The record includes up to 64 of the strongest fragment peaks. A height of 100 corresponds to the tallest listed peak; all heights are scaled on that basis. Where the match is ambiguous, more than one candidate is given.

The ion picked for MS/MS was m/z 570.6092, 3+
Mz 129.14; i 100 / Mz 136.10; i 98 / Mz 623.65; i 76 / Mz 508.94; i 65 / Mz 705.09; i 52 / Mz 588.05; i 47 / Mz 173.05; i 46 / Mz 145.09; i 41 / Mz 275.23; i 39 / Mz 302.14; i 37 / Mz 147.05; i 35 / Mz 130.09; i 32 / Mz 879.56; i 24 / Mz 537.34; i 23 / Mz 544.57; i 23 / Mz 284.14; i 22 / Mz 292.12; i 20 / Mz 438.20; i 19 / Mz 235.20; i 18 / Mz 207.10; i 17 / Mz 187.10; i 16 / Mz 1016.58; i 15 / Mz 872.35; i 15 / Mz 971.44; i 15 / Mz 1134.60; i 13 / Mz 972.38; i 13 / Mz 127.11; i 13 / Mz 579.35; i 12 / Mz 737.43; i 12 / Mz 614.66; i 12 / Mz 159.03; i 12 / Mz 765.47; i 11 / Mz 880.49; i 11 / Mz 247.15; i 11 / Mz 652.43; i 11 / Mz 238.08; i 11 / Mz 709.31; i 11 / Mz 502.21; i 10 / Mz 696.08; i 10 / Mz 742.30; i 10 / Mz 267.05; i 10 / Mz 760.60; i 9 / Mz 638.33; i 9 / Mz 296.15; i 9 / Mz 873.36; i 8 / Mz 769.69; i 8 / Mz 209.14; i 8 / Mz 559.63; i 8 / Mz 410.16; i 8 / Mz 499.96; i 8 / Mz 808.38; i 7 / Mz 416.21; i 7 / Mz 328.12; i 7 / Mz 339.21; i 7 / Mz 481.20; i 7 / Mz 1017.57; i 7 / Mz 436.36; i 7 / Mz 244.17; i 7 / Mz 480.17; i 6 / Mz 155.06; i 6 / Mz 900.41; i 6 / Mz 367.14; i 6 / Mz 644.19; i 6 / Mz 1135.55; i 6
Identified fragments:
y1 147.05
y2 275.23
y3 438.20
y4 537.34
y5 652.43
y6 765.47
y7 879.56
y8 1016.58
y8(2+) 508.94
y9(2+) 544.57
y10(2+) 588.05
y11(2+) 623.65
y12(2+) 705.09
y13(2+) 769.69
b2 173.05
b3 302.14
y1-H2O 129.14
y8-H2O(2+) 499.96
y12-H2O(2+) 696.08
y13-H2O(2+) 760.60
b2-H2O 155.06
b3-H2O 284.14
b13-H2O(2+) 709.31
a2 145.09
imm(Y) 136.10
y7 M+1 880.49
y8 M+1 1017.57
Proposed sequence: DGEYASAHNLDVYKK [99%]
Mods: none; Error: +0.1 ppm; Matched intensity: 68%; Backbone bonds with an ion: 13 of 14; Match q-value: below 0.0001; Observed mass: 1708.806 Da; Order not shown by the fragments: D1-G2

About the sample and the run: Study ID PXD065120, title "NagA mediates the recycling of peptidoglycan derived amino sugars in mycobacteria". The sample originates from Mycolicibacterium smegmatis. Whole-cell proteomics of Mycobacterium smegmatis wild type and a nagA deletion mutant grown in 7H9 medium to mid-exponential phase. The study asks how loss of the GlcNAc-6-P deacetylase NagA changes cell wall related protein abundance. Sample details: material: whole cells; medium: Middlebrook 7H9; time: mid-exponential phase (OD600 0.8); genotype: nagA deletion mutant. Peptides were produced with trypsin as the protease. MS instrument: Orbitrap Fusion. MS2 resolution: low (0.5 m/z tolerance).